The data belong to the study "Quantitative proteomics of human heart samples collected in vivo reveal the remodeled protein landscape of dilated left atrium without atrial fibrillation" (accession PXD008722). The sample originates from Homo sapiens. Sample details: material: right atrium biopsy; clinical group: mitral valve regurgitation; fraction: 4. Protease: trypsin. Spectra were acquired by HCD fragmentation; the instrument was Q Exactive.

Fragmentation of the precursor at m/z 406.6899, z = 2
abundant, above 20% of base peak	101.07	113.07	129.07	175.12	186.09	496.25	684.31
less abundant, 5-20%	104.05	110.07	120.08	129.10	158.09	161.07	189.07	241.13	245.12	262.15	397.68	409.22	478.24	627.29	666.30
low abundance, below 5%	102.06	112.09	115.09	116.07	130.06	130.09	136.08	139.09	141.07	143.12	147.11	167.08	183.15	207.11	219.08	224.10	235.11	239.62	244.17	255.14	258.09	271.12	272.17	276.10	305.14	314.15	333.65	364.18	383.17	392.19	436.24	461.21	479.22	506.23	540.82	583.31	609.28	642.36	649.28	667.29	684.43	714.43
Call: GAGMSFSR
Reliability: 99%
Lower-ranked matches: none close
PTMs: none; Bonds covered: 6 of 7; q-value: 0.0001; From protein: E3 ubiquitin-protein ligase RNF123 (RNF123, Q5XPI4); Residues: 5-12; Species: Homo sapiens
Peak labels:
101.07 → a2
104.05 → immonium M
112.09 → immonium R-NH3
120.08 → immonium F
129.07 → b2
158.09 → a3
161.07 → internal-GM-CO
175.12 → y1
186.09 → b3
189.07 → internal-GM
207.11 → internal-SF-CO
219.08 → internal-MS
235.11 → internal-SF
239.62 → y4-H2O++
245.12 → y2-NH3
258.09 → internal-GMS-H2O
262.15 → y2
276.10 → internal-GMS
305.14 → y5-H2O++
314.15 → y5++
333.65 → y6-H2O++
392.19 → y3-NH3
397.68 → precursor-H2O++
409.22 → y3
478.24 → y4-H2O
479.22 → y4-NH3
496.25 → y4
609.28 → y5-H2O
627.29 → y5
666.30 → y6-H2O
667.29 → y6-NH3
684.31 → y6